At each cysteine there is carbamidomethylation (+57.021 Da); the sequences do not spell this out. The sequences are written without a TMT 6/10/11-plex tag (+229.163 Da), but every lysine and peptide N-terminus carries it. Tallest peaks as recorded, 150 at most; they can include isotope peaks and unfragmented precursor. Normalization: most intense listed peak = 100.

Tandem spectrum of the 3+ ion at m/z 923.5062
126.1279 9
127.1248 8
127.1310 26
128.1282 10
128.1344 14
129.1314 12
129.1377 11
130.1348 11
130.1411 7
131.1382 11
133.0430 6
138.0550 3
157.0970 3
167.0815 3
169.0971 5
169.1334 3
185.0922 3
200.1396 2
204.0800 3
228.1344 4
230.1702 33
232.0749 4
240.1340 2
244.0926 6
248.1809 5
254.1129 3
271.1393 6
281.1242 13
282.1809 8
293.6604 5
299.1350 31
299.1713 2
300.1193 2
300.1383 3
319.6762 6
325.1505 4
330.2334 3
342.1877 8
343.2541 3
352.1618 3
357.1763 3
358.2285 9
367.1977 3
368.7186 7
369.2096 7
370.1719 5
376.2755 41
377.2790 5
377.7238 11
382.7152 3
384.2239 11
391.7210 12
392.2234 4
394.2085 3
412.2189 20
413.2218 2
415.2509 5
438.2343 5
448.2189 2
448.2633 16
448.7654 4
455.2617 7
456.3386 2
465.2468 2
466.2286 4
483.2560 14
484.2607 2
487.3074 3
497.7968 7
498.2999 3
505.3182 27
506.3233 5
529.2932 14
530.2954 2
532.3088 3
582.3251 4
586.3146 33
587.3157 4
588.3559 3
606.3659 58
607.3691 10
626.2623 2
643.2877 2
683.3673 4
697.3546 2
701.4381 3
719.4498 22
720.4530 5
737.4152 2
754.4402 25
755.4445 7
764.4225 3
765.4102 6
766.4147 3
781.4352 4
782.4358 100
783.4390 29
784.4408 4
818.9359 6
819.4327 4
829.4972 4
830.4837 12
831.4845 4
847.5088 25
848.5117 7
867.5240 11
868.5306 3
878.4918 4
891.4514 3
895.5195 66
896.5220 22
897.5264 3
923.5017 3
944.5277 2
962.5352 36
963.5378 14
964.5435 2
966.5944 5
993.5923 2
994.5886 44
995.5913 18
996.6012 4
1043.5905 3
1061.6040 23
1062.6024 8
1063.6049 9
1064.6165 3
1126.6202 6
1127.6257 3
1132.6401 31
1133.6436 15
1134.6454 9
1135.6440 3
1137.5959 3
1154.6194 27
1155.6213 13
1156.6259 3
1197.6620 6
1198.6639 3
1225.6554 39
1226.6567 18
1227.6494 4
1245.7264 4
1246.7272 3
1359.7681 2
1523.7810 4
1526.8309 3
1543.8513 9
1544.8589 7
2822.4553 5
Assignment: QGNGPVLVCAPSNIAVDQLTEK
Estimated probability: 99%
Mods: only the fixed ones
Elemental formula: C114[13C]8H204N30[15N]2O38S
Intensity explained: 86%
Bonds covered: 20 of 21
Protein's organism: Homo sapiens
Neutral mass: 2767.497 Da
Annotated peaks: reporter 126.1279, reporter 127.1248, reporter 127.1310, reporter 128.1282, reporter 128.1344, reporter 129.1314, reporter 129.1377, reporter 130.1348, reporter 130.1411, reporter 131.1382, imm C(cam) 133.0430, internal PS-CO 157.0970, internal PS-H2O 167.0815, internal AP 169.0971, internal PS 185.0922, internal NI-CO 200.1396, internal CA-CO 204.0800, internal NI 228.1344, tag ion 230.1702, internal CA 232.0749, internal DQ 244.0926, internal PSN-H2O 281.1242, internal PSN 299.1350, internal NIA 299.1713, internal PSN M+1 300.1383, a1 330.2334, internal DQL 357.1763, b1 358.2285, internal APSN 370.1719, y1 376.2755, y1 M+1 377.2790, internal PSNI 412.2189, internal PSNI M+1 413.2218, b2 415.2509, internal PSNIA 483.2560, internal PSNIA M+1 484.2607, y2-H2O 487.3074, y2 505.3182, y2 M+1 506.3233, b3 529.2932, b3 M+1 530.2954, internal PSNIAV 582.3251, b4 586.3146, b4 M+1 587.3157, y3-H2O 588.3559, y3 606.3659, y3 M+1 607.3691, b5 683.3673, y4-H2O 701.4381, y4 719.4498, y4 M+1 720.4530, a6 754.4402, a6 M+1 755.4445, b6-H2O 764.4225, b6-NH3 765.4102, b6-NH3 M+1 766.4147, b6 782.4358, b6 M+1 783.4390, b6 M+2 784.4408, y5-H2O 829.4972, y5-NH3 830.4837, y5-NH3 M+1 831.4845, y5 847.5088, y5 M+1 848.5117, a7 867.5240, a7 M+1 868.5306, b7-NH3 878.4918, b7 895.5195, b7 M+1 896.5220, b7 M+2 897.5264, p+++ 923.5017, y6-H2O 944.5277, y6 962.5352, y6 M+1 963.5378, y6 M+2 964.5435, a8 966.5944, b8 994.5886, b8 M+1 995.5913, b8 M+2 996.6012, y7 1061.6040, y7 M+1 1062.6024, y7 M+2 1063.6049, y7 M+3 1064.6165, a9 1126.6202, a9 M+1 1127.6257, y8 1132.6401, y8 M+1 1133.6436, y8 M+2 1134.6454, y8 M+3 1135.6440, b9-NH3 1137.5959, b9 1154.6194, b9 M+1 1155.6213, b9 M+2 1156.6259, a10 1197.6620, a10 M+1 1198.6639, b10 1225.6554, b10 M+1 1226.6567, b10 M+2 1227.6494, y9 1245.7264, y9 M+1 1246.7272, y10 1359.7681, b13 1523.7810, y12-NH3 1526.8309, y12 1543.8513, y12 M+1 1544.8589

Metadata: The analysed material came from Homo sapiens. Recorded for this sample: material: lung tissue; clinical group: never-smoker lung adenocarcinoma without EGFR or ALK alteration; extract: tryptic peptides, high-pH reversed-phase fraction, global proteome; fraction: 14. The digest was prepared with trypsin. Instrument: Q Exactive (fragmentation by HCD).